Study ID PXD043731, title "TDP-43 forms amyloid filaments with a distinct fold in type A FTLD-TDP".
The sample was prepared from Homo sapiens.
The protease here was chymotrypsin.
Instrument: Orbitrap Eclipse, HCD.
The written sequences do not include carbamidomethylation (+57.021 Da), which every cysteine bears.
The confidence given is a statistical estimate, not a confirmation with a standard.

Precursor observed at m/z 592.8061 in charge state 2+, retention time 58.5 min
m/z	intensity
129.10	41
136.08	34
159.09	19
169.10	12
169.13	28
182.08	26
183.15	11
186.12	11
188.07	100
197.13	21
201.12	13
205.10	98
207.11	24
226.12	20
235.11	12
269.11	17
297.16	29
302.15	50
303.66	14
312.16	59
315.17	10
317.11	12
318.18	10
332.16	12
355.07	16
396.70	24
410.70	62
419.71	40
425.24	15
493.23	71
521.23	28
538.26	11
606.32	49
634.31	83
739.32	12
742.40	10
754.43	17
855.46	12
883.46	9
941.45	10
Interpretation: VDEVVRNAPW
How sure: 0.75
Runners-up: GKEFIPPNPW, 0.10; other, 0.15
Measured neutral mass: 1183.598 Da
Fragment ions (first sequence):
129.10	41	?
136.08	34	?
159.09	19	imm W
169.10	12	?
169.13	28	?
182.08	26	?
183.15	11	?
186.12	11	?
188.07	100	?
197.13	21	?
201.12	13	?
205.10	98	y1
207.11	24	?
226.12	20	?
235.11	12	?
269.11	17	?
297.16	29	?
302.15	50	y2
303.66	14	?
312.16	59	?
315.17	10	?
317.11	12	?
318.18	10	?
332.16	12	?
355.07	16	?
396.70	24	?
410.70	62	?
419.71	40	?
425.24	15	?
493.23	71	?
521.23	28	?
538.26	11	?
606.32	49	?
634.31	83	?
739.32	12	?
742.40	10	y6
754.43	17	?
855.46	12	a8
883.46	9	b8
941.45	10	?